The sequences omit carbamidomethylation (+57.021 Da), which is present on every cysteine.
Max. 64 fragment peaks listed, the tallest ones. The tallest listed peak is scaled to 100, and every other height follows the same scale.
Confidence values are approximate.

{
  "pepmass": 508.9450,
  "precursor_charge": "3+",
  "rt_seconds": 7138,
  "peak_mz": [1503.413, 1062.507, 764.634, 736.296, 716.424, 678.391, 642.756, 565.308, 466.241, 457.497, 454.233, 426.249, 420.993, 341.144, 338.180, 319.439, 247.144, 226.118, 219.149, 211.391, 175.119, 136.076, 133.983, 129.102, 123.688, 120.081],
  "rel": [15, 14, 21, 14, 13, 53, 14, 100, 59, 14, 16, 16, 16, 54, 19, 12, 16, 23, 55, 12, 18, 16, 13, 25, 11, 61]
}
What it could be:
1. VFFPQDLLVQYR, very strong, 99%
Formula: C74H109N17O18
Calculated monoisotopic mass: 1523.8136 Da
Precursor error: -0.3 ppm
Share of listed intensity explained: 68%
Cleavages seen: 6 of 11
Source protein: Transcription elongation factor, mitochondrial (Tefm, Q5SSK3)
Species: Mus musculus
Marked peaks:
* 120.081 = Imm-F
* 136.076 = Imm-Y
* 175.119 = y1+
* 219.149 = a2+
* 226.118 = internal PQ
* 247.144 = b2+
* 338.180 = y2+
* 341.144 = internal PQD
* 466.241 = y3+
* 565.308 = y4+
* 678.391 = y5+

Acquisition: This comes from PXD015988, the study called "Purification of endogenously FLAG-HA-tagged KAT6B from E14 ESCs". The material is from Mus musculus. Experimental condition: strain: E14 embryonic stem cells; material: nuclear extract; genotype: endogenous N-terminal FLAG-HA-tagged Kat6b; treatment: FLAG affinity purification, bait KAT6B; extract: anti-FLAG pull-down eluate, in-gel trypsin digest. The digest was prepared with trypsin. Spectra were recorded on Orbitrap Fusion Lumos using HCD fragmentation.